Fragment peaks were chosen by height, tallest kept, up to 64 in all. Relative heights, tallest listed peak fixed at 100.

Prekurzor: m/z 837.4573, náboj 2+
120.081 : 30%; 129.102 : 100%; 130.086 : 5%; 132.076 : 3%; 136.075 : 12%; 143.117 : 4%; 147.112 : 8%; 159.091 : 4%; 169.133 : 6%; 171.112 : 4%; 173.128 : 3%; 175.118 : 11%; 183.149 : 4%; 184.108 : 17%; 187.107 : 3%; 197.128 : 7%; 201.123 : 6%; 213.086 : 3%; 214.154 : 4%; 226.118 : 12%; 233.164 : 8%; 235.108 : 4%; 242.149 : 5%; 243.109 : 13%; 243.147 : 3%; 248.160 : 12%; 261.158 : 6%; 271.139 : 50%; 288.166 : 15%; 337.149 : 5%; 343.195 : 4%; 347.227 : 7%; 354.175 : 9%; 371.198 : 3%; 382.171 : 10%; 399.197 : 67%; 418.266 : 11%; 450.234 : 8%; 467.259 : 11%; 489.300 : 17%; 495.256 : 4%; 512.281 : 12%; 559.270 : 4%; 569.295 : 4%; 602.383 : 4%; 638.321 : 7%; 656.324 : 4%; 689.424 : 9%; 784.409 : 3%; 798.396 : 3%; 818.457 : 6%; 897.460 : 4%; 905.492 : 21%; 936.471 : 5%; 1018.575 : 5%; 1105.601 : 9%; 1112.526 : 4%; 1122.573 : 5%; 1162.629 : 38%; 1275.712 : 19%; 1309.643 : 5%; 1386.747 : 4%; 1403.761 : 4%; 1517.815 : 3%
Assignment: (cam)-VNQIGSISESIAAVTK
Confidence: 80%
Other possibilities: something else 20%
Observed mass: 1672.900 Da
Matched peaks: a1 129.102 | y1-NH3 130.086 | internal-IG-CO 143.117 | y1 147.112 | internal-IG 171.112 | internal-SI-CO 173.128 | internal-SI 201.123 | internal-QI-CO 214.154 | internal-QI 242.149 | internal-NQ 243.109 | a2 243.147 | y2 248.160 | b2 271.139 | internal-SIAA 343.195 | y3 347.227 | a3 371.198 | b3-NH3 382.171 | b3 399.197 | y4 418.266 | y5 489.300 | b4-NH3 495.256 | b4 512.281 | b5 569.295 | y6 602.383 | b6-H2O 638.321 | y7 689.424 | y8 818.457 | y9 905.492 | y10 1018.575 | y11 1105.601 | y12 1162.629 | y13 1275.712 | y14-NH3 1386.747 | y14 1403.761 | y15 1517.815

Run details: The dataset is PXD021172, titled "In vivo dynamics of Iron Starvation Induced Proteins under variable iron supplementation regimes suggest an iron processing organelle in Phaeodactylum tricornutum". Biological source: Phaeodactylum tricornutum. enzyme=trypsin. The data come from Q Exactive Plus.